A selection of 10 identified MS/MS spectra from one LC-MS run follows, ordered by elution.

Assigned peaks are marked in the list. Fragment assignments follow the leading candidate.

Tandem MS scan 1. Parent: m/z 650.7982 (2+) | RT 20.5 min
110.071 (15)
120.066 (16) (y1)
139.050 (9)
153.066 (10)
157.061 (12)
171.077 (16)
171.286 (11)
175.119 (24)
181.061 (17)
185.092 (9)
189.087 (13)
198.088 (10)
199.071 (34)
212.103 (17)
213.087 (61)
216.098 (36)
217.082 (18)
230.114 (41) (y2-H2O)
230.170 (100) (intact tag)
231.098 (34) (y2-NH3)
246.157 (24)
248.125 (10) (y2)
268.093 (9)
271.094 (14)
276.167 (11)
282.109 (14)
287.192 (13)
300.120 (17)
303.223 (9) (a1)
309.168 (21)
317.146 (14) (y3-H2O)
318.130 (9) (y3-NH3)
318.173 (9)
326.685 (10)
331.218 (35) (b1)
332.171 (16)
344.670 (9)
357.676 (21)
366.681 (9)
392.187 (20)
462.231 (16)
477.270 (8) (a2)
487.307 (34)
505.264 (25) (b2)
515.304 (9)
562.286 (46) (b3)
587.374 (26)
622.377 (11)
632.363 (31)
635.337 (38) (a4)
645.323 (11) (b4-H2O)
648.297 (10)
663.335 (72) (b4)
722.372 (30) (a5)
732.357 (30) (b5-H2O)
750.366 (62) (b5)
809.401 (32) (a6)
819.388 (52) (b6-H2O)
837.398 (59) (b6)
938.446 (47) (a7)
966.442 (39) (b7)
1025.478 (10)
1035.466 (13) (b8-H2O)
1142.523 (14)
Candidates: {"[+229.1629]-TC[+71.0371]GTSSESQT": "90%"}
Measured neutral mass: 1299.582 Da

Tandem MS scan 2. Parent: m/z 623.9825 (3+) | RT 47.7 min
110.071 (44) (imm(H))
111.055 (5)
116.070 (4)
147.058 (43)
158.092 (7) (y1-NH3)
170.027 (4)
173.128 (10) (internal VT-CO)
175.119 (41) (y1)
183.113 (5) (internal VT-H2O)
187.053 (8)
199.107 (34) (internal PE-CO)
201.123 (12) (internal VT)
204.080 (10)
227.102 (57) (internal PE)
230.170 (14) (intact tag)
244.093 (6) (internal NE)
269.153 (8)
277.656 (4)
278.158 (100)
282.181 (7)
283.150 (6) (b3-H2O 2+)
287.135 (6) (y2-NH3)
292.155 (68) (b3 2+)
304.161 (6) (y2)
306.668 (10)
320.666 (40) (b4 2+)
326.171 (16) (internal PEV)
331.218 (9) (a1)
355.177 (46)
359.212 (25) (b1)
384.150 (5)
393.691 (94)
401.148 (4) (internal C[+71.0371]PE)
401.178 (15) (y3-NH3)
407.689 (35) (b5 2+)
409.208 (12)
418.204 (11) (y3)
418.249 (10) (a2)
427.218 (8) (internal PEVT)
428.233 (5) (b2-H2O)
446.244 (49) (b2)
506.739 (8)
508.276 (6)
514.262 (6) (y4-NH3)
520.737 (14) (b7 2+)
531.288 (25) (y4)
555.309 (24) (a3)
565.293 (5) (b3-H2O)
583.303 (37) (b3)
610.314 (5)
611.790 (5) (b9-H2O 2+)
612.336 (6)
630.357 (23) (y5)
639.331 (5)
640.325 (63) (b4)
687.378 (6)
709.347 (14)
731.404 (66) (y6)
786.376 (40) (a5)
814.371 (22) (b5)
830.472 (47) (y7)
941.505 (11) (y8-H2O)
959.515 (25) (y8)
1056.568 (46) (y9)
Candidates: {"[+229.1629]-ESHGC[+71.0371]PEVTVINER": "90%"}
Measured neutral mass: 1868.926 Da

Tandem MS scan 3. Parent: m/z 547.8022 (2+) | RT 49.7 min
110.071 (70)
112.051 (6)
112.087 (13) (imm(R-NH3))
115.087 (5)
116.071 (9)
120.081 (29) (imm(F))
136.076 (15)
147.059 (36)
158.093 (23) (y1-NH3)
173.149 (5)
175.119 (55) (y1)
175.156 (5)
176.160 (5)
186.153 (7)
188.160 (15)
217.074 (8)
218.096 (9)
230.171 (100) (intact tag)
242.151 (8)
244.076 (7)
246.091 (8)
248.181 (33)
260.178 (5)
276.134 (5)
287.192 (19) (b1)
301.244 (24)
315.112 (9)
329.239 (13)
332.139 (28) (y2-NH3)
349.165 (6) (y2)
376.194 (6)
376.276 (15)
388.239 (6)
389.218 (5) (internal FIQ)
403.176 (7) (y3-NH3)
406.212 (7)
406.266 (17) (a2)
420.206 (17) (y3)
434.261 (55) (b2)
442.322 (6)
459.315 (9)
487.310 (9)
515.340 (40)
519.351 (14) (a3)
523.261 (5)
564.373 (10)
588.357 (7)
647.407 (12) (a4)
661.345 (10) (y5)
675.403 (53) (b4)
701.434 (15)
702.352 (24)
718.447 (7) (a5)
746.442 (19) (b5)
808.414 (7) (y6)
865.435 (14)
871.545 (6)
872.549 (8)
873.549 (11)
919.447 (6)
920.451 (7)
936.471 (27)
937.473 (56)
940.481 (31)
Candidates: {"[+229.1629]-GFIQAC[+71.0371]R": "90%"}
Measured neutral mass: 1093.590 Da

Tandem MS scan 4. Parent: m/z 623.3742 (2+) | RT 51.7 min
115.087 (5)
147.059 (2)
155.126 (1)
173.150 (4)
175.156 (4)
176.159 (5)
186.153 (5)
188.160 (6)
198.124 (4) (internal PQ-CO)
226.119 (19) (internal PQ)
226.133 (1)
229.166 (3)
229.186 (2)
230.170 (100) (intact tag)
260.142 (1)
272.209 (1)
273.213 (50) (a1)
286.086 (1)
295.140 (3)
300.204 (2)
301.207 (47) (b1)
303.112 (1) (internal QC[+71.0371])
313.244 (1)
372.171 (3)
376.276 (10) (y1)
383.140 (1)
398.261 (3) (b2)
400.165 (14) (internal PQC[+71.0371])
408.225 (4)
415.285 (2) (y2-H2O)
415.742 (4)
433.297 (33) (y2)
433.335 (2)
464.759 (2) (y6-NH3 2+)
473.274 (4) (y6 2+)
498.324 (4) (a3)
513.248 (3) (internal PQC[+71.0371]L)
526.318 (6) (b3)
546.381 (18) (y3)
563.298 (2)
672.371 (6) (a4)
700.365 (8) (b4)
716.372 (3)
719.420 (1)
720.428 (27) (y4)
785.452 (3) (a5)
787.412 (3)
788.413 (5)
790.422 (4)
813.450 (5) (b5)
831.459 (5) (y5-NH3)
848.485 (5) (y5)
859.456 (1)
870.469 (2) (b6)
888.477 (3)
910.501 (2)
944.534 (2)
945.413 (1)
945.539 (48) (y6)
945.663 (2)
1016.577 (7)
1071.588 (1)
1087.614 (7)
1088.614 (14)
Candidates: {"[+229.1629]-APQC[+71.0371]LGK[+229.1629]": "90%"}
Measured neutral mass: 1244.734 Da

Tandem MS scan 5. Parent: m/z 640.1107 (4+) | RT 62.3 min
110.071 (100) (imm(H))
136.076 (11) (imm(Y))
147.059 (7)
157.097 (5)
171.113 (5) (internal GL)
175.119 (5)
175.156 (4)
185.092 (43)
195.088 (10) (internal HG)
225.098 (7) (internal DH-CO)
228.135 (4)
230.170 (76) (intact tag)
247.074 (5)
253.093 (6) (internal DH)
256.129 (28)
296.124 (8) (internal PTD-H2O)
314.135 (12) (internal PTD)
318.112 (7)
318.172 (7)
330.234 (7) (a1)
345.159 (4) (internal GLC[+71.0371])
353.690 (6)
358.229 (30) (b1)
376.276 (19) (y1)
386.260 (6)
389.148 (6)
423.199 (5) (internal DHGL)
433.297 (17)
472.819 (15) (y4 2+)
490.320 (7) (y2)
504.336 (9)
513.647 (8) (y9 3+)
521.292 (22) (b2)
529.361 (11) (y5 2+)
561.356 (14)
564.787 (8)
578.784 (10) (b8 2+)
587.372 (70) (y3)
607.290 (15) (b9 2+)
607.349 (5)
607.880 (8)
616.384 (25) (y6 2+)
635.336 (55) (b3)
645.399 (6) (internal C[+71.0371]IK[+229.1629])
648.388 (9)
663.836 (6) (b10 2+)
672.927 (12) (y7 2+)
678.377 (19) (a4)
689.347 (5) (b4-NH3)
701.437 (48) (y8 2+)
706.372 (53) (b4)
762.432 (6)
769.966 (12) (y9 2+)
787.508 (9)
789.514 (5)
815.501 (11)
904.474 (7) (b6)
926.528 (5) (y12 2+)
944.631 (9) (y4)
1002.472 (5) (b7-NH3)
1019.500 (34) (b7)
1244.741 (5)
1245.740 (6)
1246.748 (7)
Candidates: {"[+229.1629]-QYNAPTDHGLC[+71.0371]IK[+229.1629]PNK[+229.1629]": "90%"}
Measured neutral mass: 2556.414 Da

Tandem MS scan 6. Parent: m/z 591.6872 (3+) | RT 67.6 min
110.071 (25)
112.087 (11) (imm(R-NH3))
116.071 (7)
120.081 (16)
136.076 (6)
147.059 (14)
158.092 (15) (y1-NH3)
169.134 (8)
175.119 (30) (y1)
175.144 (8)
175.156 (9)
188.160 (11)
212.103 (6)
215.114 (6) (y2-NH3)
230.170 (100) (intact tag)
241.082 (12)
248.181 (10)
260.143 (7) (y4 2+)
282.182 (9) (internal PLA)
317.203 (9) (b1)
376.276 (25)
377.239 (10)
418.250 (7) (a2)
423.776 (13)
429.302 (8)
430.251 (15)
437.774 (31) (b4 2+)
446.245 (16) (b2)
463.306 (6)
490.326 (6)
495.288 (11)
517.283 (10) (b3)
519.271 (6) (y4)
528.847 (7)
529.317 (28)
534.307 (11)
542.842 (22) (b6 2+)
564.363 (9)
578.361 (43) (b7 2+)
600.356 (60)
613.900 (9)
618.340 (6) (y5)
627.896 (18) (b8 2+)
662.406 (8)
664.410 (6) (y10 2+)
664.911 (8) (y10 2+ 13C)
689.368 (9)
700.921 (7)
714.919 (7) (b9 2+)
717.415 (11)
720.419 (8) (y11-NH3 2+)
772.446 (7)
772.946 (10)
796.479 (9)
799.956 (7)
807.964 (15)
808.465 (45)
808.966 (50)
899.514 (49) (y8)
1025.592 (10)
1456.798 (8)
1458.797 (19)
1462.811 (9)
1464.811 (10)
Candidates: {"[+229.1629]-SEAK[+229.1629]PLAVC[+71.0371]LGR": "90%"}
Measured neutral mass: 1772.040 Da

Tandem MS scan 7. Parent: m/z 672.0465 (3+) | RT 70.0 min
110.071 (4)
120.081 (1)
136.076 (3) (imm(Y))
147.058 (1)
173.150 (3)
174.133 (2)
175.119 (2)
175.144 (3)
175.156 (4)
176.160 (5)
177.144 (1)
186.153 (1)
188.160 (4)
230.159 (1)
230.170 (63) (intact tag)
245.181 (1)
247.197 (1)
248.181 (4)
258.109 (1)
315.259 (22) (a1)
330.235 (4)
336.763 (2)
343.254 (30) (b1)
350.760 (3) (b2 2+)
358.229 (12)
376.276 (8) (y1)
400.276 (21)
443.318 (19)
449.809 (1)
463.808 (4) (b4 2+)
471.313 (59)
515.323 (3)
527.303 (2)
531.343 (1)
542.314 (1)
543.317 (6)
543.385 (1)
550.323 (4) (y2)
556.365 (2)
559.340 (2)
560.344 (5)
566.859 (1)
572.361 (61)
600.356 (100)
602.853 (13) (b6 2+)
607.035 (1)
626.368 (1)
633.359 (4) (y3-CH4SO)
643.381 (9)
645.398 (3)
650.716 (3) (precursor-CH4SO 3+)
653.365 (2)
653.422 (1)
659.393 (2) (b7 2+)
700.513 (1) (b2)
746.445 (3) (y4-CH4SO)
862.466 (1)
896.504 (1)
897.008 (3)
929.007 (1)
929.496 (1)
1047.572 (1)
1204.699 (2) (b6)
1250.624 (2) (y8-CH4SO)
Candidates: {"[+229.1629]-LK[+229.1629]PEYDIM[+15.9949]C[+71.0371]K[+229.1629]": "90%"}
Measured neutral mass: 2013.118 Da

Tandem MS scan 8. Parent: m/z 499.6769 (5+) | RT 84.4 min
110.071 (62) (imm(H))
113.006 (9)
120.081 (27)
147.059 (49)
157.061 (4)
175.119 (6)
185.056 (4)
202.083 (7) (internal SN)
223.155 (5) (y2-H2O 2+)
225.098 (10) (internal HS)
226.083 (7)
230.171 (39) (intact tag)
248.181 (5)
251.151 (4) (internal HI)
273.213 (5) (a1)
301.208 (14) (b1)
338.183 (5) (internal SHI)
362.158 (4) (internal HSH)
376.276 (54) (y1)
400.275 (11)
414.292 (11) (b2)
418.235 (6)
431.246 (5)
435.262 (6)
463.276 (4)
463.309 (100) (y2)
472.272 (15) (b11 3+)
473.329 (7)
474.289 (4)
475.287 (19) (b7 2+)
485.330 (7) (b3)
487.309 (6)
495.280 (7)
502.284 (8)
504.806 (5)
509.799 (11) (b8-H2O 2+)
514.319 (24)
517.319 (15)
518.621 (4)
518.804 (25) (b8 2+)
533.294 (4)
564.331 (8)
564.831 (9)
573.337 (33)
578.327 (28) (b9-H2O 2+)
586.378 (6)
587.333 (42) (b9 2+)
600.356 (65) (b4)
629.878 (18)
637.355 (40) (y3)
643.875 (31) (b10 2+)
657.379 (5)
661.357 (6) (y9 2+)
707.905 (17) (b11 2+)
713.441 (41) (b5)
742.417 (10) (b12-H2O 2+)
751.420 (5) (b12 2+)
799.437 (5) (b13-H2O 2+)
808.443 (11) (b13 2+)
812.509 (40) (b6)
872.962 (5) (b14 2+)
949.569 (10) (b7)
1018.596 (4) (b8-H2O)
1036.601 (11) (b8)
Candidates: {"[+229.1629]-ALADLVHSHIQSNELC[+71.0371]SK[+229.1629]": "90%"}
Measured neutral mass: 2493.348 Da

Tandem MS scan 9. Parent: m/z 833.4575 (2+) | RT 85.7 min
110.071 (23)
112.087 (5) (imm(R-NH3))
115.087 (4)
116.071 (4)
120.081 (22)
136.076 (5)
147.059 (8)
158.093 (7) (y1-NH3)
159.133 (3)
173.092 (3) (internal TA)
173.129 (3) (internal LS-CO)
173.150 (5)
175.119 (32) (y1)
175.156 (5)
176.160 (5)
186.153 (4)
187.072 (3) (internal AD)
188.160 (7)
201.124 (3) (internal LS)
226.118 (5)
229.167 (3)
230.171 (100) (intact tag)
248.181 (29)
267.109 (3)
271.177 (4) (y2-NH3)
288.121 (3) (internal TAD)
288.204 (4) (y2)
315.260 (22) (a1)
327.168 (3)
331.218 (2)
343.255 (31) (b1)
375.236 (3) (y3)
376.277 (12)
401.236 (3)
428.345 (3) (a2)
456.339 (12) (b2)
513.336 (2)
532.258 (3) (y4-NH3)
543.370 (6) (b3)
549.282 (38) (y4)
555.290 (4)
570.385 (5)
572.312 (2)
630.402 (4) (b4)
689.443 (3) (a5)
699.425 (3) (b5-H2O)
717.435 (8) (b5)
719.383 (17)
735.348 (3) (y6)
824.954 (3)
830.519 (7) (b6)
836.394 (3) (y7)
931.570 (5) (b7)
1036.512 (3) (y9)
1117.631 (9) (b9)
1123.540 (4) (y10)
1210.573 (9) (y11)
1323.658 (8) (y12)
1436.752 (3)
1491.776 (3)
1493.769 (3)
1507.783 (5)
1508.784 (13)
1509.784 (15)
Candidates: {"[+229.1629]-LLSSSLTADC[+71.0371]SLR": "90%"}
Measured neutral mass: 1664.900 Da

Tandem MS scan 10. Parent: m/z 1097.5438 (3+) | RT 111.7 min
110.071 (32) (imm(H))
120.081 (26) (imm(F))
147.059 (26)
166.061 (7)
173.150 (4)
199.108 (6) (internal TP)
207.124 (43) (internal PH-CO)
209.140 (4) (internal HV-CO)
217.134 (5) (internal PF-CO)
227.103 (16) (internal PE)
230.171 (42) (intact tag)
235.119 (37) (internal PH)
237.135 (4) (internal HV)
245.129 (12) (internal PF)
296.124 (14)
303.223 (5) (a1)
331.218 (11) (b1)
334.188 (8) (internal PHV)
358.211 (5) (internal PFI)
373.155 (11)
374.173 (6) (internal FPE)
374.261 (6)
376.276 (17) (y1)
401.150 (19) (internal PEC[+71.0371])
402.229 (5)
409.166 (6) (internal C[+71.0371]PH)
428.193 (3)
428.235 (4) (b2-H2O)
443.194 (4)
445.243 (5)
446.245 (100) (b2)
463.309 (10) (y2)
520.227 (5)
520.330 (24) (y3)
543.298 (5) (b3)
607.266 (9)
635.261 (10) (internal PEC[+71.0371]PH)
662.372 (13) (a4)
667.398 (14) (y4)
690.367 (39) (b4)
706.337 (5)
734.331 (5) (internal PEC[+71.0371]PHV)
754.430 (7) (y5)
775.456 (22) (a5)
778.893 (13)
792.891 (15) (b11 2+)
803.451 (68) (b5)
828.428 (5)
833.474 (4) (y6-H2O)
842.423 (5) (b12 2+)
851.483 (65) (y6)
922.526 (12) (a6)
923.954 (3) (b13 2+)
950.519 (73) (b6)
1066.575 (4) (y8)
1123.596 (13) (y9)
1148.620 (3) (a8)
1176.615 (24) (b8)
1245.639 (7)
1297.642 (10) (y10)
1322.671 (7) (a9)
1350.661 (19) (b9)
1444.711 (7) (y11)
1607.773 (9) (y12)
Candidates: {"[+229.1629]-TDPFIFPEC[+71.0371]PHVYFC[+71.0371]GNTPSFGSK[+229.1629]": "90%"}
Measured neutral mass: 3289.610 Da

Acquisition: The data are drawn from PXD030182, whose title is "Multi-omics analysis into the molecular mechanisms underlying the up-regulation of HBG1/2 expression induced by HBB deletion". The biological material was derived from Homo sapiens. Sample conditions: strain: HUDEP2; material: cells; mixed conditions: wild type and HBB knockout. The digestion used trypsin. The peptide ions were fragmented by HCD; the mass spectrometer was LTQ Orbitrap.